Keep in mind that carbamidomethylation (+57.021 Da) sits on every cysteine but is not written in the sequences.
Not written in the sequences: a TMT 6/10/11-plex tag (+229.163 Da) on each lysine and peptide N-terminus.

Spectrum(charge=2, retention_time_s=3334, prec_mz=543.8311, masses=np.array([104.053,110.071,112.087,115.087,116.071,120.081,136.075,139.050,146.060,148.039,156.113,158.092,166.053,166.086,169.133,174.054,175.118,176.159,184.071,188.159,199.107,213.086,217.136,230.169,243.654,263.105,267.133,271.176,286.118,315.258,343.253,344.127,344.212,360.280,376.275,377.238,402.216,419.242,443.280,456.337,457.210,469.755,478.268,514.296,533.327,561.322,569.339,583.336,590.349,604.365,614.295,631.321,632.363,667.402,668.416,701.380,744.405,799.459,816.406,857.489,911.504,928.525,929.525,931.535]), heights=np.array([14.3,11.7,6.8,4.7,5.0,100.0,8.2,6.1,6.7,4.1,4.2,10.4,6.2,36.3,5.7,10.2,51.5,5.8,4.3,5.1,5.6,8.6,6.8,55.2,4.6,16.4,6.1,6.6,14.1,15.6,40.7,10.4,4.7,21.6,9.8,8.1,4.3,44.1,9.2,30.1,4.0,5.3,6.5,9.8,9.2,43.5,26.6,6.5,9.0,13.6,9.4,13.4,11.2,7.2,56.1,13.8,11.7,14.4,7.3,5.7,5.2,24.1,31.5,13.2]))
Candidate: LLPDMLR (prob. 45%) or ILPDMLR (prob. 45%)
Leucine and isoleucine cannot be told apart here.
Measured neutral mass: 1085.648 Da
Interpreted peaks (top candidate): imm(M) (104.053), imm(R-NH3) (112.087), y1-NH3 (158.092), y1 (175.118), tag ion (230.169), y2-NH3 (271.176), a1 (315.258), b1 (343.253), int. PDM (344.127), y3-NH3 (402.216), y3 (419.242), b2 (456.337), int. LPDM (457.210), y5-NH3 (614.295), y5 (631.321), b4 (668.416), y6 (744.405), b5 (799.459)

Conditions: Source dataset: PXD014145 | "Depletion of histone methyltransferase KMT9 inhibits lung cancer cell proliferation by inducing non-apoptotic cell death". Material from Homo sapiens was analysed. Proteins were proteolysed with trypsin. Measured on Q Exactive (HCD).